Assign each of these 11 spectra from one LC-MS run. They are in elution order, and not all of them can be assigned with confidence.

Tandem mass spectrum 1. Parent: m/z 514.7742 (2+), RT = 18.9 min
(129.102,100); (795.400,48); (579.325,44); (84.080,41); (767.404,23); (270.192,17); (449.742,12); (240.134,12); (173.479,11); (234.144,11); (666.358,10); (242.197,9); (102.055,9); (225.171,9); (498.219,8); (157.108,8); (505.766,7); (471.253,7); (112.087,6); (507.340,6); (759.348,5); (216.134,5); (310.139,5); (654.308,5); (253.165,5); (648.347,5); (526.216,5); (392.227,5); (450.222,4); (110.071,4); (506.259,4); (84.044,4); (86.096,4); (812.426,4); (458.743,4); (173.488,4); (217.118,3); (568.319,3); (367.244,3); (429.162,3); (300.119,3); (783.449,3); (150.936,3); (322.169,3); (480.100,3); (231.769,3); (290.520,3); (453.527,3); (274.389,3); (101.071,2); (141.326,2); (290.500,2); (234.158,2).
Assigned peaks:
234.144,y2
450.222,y4
759.348,y7
270.192,b2
367.244,b3
579.325,b5
666.358,b6
795.400,b7
216.134,y2-H2O
217.118,y2-NH3
253.165,b2-NH3
648.347,b6-H2O
242.197,a2
767.404,a7
505.766,precursor-H2O²⁺
506.259,precursor-NH3²⁺
300.119,int PDS
310.139,int PPD
429.162,int PDSE
526.216,int PPDSE
654.308,int PPDSEK
84.044,imm(E-H2O)
84.080,imm(K-NH3)
86.096,imm(L/I)
102.055,imm(E)
112.087,imm(R-NH3)
Top hit: RIPPDSEKS
Confidence in the match: 0.90
Mods: none

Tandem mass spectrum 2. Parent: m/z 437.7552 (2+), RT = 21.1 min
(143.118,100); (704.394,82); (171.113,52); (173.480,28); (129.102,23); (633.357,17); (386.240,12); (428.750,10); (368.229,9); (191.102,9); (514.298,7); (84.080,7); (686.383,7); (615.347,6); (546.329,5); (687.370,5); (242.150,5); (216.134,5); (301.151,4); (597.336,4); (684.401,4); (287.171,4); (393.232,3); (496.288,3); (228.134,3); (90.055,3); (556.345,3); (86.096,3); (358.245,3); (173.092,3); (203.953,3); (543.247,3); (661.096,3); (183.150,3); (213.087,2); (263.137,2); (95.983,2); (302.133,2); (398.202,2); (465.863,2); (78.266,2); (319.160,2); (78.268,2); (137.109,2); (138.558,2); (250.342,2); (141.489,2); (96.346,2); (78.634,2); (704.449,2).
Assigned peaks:
90.055,y1
191.102,y2
319.160,y3
546.329,y5
633.357,y6
704.394,y7
171.113,b2
242.150,b3
556.345,b6
684.401,b7
393.232,b8²⁺
173.092,y2-H2O
301.151,y3-H2O
302.133,y3-NH3
615.347,y6-H2O
686.383,y7-H2O
687.370,y7-NH3
143.118,a2
428.750,precursor-H2O²⁺
216.134,int SK
228.134,int VQ
287.171,int ASK
386.240,int VASK
84.080,imm(K-NH3)
Top hit: AVASKVQTA
Confidence in the match: 0.95
Mods: none

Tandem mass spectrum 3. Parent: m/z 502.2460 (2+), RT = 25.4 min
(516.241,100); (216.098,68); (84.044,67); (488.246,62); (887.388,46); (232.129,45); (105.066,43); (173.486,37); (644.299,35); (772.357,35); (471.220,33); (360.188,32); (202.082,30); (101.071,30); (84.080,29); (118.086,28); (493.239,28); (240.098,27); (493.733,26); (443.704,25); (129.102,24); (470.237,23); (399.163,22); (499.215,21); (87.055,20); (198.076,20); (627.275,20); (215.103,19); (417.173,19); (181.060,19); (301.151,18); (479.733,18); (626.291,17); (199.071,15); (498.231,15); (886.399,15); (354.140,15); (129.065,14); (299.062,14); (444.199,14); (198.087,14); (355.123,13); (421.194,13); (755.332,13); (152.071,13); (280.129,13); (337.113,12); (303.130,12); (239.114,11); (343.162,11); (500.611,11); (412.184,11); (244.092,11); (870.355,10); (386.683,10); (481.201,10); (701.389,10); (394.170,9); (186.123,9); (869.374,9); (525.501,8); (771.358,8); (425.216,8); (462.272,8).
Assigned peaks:
118.086,y1
232.129,y2
360.188,y3
488.246,y4
216.098,b2
303.130,b3
417.173,b4
516.241,b5
644.299,b6
772.357,b7
886.399,b8
215.103,y2-NH3
343.162,y3-NH3
470.237,y4-H2O
471.220,y4-NH3
771.358,y7-NH3
198.087,b2-H2O
199.071,b2-NH3
399.163,b4-H2O
498.231,b5-H2O
499.215,b5-NH3
626.291,b6-H2O
627.275,b6-NH3
755.332,b7-NH3
869.374,b8-NH3
493.239,precursor-H2O²⁺
493.733,precursor-NH3²⁺
202.082,int SN
301.151,int SNV
84.044,imm(Q-NH3)
87.055,imm(N)
101.071,imm(Q)
Top hit: SQSNVQQNV
Confidence in the match: 0.99
Mods: none

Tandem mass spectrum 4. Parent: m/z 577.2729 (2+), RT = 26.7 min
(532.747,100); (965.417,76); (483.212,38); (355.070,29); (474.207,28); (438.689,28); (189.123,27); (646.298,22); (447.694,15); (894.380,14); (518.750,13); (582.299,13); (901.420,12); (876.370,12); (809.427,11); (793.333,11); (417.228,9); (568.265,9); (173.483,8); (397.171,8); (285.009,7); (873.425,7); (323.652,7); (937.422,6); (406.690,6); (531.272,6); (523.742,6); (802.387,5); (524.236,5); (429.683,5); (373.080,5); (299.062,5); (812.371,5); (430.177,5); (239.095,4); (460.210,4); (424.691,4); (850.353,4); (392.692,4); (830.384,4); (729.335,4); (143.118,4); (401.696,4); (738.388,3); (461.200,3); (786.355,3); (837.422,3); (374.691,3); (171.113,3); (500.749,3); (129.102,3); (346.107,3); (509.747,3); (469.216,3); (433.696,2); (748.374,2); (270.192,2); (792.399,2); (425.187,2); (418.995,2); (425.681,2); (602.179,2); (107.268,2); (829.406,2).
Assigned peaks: no ion series assigned
Top hit: unknown

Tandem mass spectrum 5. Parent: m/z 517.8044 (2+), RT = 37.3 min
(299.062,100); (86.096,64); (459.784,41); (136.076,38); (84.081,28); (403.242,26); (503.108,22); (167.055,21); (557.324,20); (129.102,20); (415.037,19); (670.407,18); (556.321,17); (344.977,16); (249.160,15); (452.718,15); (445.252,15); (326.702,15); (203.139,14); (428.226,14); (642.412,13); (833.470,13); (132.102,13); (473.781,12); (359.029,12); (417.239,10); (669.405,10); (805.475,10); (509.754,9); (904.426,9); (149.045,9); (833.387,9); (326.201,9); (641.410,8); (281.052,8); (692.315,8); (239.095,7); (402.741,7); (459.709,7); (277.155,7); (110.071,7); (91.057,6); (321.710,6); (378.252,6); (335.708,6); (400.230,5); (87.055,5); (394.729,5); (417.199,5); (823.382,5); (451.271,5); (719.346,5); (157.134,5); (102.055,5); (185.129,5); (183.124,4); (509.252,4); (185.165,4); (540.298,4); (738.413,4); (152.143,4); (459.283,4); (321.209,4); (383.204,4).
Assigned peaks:
203.139,y2
428.226,b4
556.321,b5
669.405,b6
185.129,y2-H2O
326.201,b6-H2O²⁺
400.230,a4
641.410,a6
84.081,imm(K-NH3)
86.096,imm(L/I)
102.055,imm(E)
136.076,imm(Y)
Top hit: RAAEKLYLA
Confidence in the match: 0.70
Lower-ranked matches: anything else, probability 0.30

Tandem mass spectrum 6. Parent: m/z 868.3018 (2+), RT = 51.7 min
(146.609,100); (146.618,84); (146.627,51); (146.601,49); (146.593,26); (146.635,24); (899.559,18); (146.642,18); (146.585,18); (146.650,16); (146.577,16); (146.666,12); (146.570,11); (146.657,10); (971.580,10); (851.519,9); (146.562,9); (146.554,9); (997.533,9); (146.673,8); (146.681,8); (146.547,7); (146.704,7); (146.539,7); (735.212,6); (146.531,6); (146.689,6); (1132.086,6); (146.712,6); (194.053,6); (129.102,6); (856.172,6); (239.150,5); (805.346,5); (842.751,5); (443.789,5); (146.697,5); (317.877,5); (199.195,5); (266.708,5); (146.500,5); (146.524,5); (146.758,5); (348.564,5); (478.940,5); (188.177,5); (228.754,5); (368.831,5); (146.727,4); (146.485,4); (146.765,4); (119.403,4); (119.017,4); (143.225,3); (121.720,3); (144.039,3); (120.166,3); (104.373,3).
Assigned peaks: no ion series assigned
Top hit: no reliable match

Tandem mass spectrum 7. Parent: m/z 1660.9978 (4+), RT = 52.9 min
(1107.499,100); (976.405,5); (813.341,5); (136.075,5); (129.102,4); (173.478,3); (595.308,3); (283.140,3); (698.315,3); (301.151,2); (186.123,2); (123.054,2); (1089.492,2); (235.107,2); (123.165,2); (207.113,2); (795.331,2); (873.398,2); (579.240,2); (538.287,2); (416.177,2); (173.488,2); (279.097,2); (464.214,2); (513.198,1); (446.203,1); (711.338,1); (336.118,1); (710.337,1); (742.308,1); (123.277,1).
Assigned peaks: no ion series assigned
Top hit: unidentified

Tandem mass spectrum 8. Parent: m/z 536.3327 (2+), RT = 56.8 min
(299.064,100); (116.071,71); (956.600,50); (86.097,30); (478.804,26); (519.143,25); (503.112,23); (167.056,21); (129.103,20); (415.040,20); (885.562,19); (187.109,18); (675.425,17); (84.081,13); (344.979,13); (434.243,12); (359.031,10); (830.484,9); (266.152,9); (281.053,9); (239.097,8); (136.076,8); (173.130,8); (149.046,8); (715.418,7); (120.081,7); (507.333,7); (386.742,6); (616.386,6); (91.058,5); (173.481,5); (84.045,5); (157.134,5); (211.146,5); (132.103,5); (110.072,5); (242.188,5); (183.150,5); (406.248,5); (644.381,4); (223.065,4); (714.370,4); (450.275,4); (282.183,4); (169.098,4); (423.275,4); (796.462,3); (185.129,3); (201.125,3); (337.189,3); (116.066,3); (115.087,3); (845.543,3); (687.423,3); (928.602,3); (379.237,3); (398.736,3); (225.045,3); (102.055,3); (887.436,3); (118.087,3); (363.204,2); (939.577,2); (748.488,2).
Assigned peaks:
116.071,y1
187.109,y2
830.484,y9
242.188,b2
507.333,b5
675.425,b7
386.742,b8²⁺
885.562,b9
956.600,b10
478.804,b10²⁺
169.098,y2-H2O
282.183,y3-H2O
379.237,y4-H2O
939.577,b10-NH3
928.602,a10
266.152,int PPA
337.189,int PAPA
363.204,int PPAP
434.243,int PPAPA
450.275,int PAPLA
84.081,imm(K-NH3)
86.097,imm(L/I)
Top hit: KLPPAPAPLAP
Confidence in the match: 0.98
Mods: none

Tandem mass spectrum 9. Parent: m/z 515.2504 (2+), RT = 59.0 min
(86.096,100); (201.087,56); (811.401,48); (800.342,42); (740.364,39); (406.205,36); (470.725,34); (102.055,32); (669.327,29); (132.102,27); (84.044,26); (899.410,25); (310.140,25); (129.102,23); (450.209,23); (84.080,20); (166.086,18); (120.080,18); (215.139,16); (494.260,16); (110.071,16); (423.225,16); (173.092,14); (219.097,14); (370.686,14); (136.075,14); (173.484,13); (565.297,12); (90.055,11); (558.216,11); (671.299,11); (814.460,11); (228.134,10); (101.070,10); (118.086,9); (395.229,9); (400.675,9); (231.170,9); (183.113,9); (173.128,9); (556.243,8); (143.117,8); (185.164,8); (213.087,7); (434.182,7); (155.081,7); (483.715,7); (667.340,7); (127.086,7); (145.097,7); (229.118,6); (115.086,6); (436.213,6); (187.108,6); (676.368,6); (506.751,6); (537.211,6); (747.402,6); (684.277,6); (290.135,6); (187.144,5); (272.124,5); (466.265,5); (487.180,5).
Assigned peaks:
90.055,y1
219.097,y2
290.135,y3
556.243,b5
669.327,b6
740.364,b7
811.401,b8
201.087,y2-H2O
272.124,y3-H2O
183.113,b2-CH4SO
676.368,b7-CH4SO
747.402,b8-CH4SO
310.140,int PPD
423.225,int PPDI
494.260,int PPDIA
565.297,int PPDIAA
84.044,imm(E-H2O)
86.096,imm(L/I)
102.055,imm(E)
Top hit: VM[Oxidation]PPDIAAEA
Confidence in the match: 0.95
Mods: oxidation on M2

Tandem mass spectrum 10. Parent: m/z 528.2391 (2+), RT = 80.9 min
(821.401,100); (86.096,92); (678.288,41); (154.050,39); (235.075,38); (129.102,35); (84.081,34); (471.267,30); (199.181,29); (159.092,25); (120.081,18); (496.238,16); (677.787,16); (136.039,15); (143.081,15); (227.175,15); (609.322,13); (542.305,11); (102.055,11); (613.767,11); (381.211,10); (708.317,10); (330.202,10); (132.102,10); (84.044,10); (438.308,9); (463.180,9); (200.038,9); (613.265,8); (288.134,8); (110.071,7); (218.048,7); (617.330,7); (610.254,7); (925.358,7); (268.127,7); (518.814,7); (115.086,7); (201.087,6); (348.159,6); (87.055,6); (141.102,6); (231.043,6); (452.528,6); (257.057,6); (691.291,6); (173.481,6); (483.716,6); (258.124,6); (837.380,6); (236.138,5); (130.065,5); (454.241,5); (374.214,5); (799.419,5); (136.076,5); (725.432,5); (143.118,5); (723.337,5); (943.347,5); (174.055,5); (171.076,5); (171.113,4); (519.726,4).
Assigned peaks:
708.317,y6
821.401,y7
235.075,b2
348.159,b3
610.254,b5
723.337,b6
837.380,b7
201.087,y2-H2O
691.291,y6-NH3
171.076,b2-CH4SO
496.238,precursor-CH4SO²⁺
519.726,precursor-NH3²⁺
84.044,imm(E-H2O)
86.096,imm(L/I)
87.055,imm(N)
102.055,imm(E)
120.081,imm(F)
Top hit: SM[Oxidation]LFDLNEA
Confidence in the match: 0.85
Lower-ranked matches: anything else, probability 0.15
Mods: oxidation on M2

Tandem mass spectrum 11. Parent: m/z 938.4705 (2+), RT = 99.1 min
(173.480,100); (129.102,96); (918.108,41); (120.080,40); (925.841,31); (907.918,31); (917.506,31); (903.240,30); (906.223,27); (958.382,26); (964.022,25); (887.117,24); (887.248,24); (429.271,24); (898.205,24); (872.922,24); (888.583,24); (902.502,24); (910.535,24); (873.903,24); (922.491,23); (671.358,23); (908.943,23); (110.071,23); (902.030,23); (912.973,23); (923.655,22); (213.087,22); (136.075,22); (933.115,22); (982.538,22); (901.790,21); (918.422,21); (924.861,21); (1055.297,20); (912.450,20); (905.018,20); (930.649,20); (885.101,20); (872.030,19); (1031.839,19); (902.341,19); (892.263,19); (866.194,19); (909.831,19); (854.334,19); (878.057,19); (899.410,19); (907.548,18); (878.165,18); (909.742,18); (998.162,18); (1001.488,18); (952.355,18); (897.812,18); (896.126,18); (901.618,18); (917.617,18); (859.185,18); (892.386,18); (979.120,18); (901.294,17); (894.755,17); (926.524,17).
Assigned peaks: no ion series assigned
Top hit: unidentified

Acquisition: Source species: Homo sapiens. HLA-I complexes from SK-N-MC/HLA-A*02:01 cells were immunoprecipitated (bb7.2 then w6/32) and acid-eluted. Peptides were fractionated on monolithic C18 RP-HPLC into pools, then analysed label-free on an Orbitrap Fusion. No protease was used to prepare these peptides. The instrument in this experiment was Orbitrap Fusion; ions were fragmented by HCD.